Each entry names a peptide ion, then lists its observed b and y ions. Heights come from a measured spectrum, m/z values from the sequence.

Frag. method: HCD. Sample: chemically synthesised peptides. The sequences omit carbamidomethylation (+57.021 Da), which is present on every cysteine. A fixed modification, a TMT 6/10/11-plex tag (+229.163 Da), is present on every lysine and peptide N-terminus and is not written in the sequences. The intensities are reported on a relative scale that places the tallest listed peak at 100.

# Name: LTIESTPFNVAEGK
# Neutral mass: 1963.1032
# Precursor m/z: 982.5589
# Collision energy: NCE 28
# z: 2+
m/z,intensité,attribution
343.254,83.98,b1
376.276,22.00,y1
433.297,99.02,y2
444.302,56.01,b2
545.808,4.00,y8 2+
557.386,52.98,b3
562.340,35.01,y3
596.332,1.00,y9 2+
633.377,50.98,y4
686.429,77.00,b4
732.445,14.00,y5
773.461,36.01,b5
846.488,26.00,y6
874.508,91.02,b6
993.557,5.00,y7
1090.609,100.00,y8
1118.630,6.00,b8
1191.657,15.00,y9
1232.672,10.00,b9
1278.689,30.00,y10
1331.741,12.00,b10
1402.778,6.00,b11
1407.732,21.00,y11
1520.816,9.00,y12
1531.821,10.00,b12
1621.864,11.00,y13

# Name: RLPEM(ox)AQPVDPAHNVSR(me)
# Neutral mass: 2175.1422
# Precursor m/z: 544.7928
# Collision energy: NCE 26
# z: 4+
m/z,intensité,attribution
276.167,1.00,y2
313.672,23.00,y5 2+
349.191,3.00,y6 2+
375.235,3.00,y3
397.717,100.00,y7 2+
411.883,100.00,y11 3+
455.230,3.00,y8 2+
472.265,2.00,b6 2+
489.278,13.00,y4
536.295,21.00,b7 2+
553.291,3.00,y10 2+
563.298,6.00,b13 3+
601.312,2.00,b14 3+
626.337,9.00,y5
634.355,5.00,b9 2+
691.869,89.99,b10 2+
697.374,62.99,y6
775.914,11.00,b12 2+
794.427,4.00,y7
909.454,2.00,y8

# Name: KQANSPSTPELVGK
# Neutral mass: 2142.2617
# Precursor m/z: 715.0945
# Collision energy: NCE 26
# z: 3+
m/z,intensité,attribution
376.276,3.00,y1
393.766,3.00,b3 2+
433.297,33.01,y2
436.276,29.00,y6 2+
450.787,5.00,b4 2+
486.800,5.00,y7 2+
494.303,28.00,b5 2+
532.366,24.00,y3
578.842,13.00,y9 2+
586.345,14.00,b7 2+
622.358,3.00,y10 2+
636.869,100.00,b8 2+
645.450,10.00,y4
749.917,26.00,b10 2+
774.492,3.00,y5
806.459,35.01,b11 2+
855.993,31.01,b12 2+
871.545,49.00,y6
884.504,5.00,b13 2+
900.567,4.00,b4
987.599,7.00,b5
1156.677,6.00,y9
1272.731,5.00,b8

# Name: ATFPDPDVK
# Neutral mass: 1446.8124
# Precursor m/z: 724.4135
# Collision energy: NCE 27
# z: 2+
m/z,intensité,attribution
301.207,12.00,b1
376.276,10.00,y1
402.255,12.00,b2
450.255,2.00,y6 2+
475.344,40.99,y2
523.790,1.00,y7 2+
549.323,31.01,b3
687.424,100.00,y4
761.403,91.02,b5
899.504,22.00,y6
973.483,22.00,b7
1046.572,5.00,y7
1072.551,4.00,b8
1147.620,6.00,y8

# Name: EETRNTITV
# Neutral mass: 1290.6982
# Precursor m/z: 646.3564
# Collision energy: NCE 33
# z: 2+
m/z,intensité,attribution
118.086,3.00,y1
219.134,64.01,y2
332.218,4.00,y3
359.213,28.00,b1
373.206,26.00,b4 2+
430.227,26.00,b5 2+
467.254,4.00,y8 2+
480.751,41.99,b6 2+
488.255,54.00,b2
537.293,66.02,b7 2+
587.817,100.00,b8 2+
589.303,7.00,b3
745.404,5.00,b4
804.457,40.99,y7
933.500,13.00,y8
960.495,3.00,b6
1073.579,7.00,b7

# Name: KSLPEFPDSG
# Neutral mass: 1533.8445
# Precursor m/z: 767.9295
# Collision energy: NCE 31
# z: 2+
m/z,intensité,attribution
375.151,2.78,y4
507.323,100.00,b5 2+
522.219,69.43,y5
587.428,19.45,b1
651.262,1.39,y6
674.460,29.17,b2
748.315,22.22,y7
787.544,58.35,b3
861.399,2.78,y8
884.597,1.39,b4
1013.640,63.87,b5

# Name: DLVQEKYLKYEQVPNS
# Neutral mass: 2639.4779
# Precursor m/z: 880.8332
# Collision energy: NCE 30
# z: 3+
m/z,intensité,attribution
220.093,10.71,y2
317.146,100.00,y3
345.197,16.07,b1
416.214,8.93,y4
458.281,8.93,b2
557.350,8.93,b3
586.358,10.71,b6 2+
667.890,8.93,b7 2+
685.408,5.36,b4
724.432,8.93,b8 2+
814.451,5.36,b5
903.061,10.71,b9 2+
914.024,1.79,y11 2+
984.592,5.36,b10 2+
1049.114,14.29,b11 2+
1113.143,37.49,b12 2+
1162.677,33.91,b13 2+

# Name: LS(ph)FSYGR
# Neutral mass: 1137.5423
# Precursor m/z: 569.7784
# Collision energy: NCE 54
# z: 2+
m/z,intensité,attribution
175.119,100.00,y1
232.140,25.00,y2
343.254,50.98,b1
395.204,17.00,y3
482.236,16.00,y4
629.304,4.00,y5

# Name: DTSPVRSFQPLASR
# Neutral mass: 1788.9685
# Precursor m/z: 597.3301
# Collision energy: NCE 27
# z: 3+
m/z,intensité,attribution
175.119,66.65,y1
345.197,33.33,b1
443.253,33.33,b6 2+
533.277,33.33,b3
543.325,100.00,y5
624.333,100.00,b9 2+
723.397,66.65,y13 2+
729.398,33.33,b5
764.920,33.33,b12 2+
808.436,33.33,b13 2+
818.452,100.00,y7

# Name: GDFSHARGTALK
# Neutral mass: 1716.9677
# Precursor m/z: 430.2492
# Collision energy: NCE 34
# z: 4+
m/z,intensité,attribution
245.184,3.00,y2 2+
287.192,2.00,b1
334.177,2.00,b7 3+
353.184,2.00,b8 3+
361.559,25.00,y8 3+
376.276,100.00,y1
386.867,10.00,b9 3+
390.570,6.00,y9 3+
402.219,54.98,b2
410.546,9.00,b10 3+
422.711,1.00,b6 2+
437.787,4.00,y6 2+
439.593,7.00,y10 3+
448.240,3.00,b11 3+
473.306,50.98,y7 2+
489.360,21.00,y2
500.762,2.00,b7 2+
529.272,1.00,b8 2+
541.835,39.99,y8 2+
549.287,18.99,b3
560.397,4.00,y3
579.796,15.00,b9 2+
585.351,13.00,y9 2+
615.315,28.00,b10 2+
636.319,13.00,b4
658.885,1.00,y10 2+
671.857,2.00,b11 2+
718.466,2.00,y5

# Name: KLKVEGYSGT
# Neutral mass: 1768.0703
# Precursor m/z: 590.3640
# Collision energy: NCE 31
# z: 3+
m/z,intensité,attribution
120.066,69.59,y1
177.087,39.15,y2
264.119,13.04,y3
294.218,30.44,b1 2+
350.760,15.22,b2 2+
427.182,6.52,y4
484.204,6.52,y5
529.389,45.65,b3 2+
578.923,50.00,b4 2+
587.428,8.70,b1
591.832,28.26,y9 2+
613.246,6.52,y6
643.444,67.41,b5 2+
671.955,63.06,b6 2+
753.487,100.00,b7 2+
797.003,43.47,b8 2+
825.513,45.65,b9 2+

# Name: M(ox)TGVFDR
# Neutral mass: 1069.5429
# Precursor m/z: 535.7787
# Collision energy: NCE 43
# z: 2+
m/z,intensité,attribution
175.119,100.00,y1
290.146,4.00,y2
377.206,3.00,b1
437.214,4.00,y3
535.275,5.00,b3
536.283,9.00,y4
593.304,50.00,y5
634.343,4.00,b4
694.352,14.00,y6